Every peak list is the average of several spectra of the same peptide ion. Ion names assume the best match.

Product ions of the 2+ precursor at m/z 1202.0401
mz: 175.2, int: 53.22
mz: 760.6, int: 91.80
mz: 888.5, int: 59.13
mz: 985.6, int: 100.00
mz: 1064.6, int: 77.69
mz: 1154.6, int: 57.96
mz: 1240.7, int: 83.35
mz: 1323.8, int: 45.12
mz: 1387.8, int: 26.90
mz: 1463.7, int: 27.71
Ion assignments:
mz,ion
175.2,y1 +R
760.6,y8
888.5,y10 +GA
985.6,y11 +P
1240.7,y14 +SAP
1387.8,y15 +M[+15.9949]
1064.6,y12-18
Candidate: DGGDIESGGVEM[+15.9949]SAPPGAAAGASLDR (60%)

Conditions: Taxonomy: Zea mays. Ion dissociation was performed by HCD. Fragment tolerance: 0.5 m/z.